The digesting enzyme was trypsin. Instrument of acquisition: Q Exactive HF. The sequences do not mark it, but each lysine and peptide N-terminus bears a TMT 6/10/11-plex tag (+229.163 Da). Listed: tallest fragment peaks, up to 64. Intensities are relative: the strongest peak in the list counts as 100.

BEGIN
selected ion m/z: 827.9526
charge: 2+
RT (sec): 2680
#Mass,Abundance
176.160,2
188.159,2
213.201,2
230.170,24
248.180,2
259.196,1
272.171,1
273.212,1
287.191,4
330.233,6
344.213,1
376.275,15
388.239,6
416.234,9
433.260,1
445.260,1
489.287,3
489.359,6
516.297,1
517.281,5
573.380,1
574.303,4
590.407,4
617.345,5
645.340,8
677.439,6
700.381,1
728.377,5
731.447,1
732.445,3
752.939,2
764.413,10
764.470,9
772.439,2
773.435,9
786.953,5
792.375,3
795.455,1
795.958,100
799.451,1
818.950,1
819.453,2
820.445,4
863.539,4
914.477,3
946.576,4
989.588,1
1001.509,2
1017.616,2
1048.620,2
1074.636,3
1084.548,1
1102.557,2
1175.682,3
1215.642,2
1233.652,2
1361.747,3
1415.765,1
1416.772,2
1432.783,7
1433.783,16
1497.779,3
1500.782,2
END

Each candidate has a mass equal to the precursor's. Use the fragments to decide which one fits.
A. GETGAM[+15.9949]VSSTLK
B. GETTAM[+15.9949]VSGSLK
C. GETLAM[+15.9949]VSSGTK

A, that is, GETGAM[+15.9949]VSSTLK. The matched b and y ions number 12 for A, 5 for B and 4 for C.

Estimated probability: 99%
Fragment matches: 230.170: intact tag; 259.196: a1; 287.191: b1; 376.275: y1; 388.239: a2; 416.234: b2; 489.287: a3; 489.359: y2; 517.281: b3; 573.380: y3-NH3; 574.303: b4; 590.407: y3; 617.345: a5; 645.340: b5; 677.439: y4; 728.377: b6-CH4SO; 764.470: y5; 792.375: b6; 795.958: parent-CH4SO^2+; 818.950: parent-H2O^2+; 819.453: parent-H2O^2+ isotope; 863.539: y6; 914.477: b8-CH4SO; 946.576: y7-CH4SO; 1001.509: b9-CH4SO; 1017.616: y8-CH4SO; 1074.636: y9-CH4SO; 1102.557: b10-CH4SO; 1175.682: y10-CH4SO; 1215.642: b11-CH4SO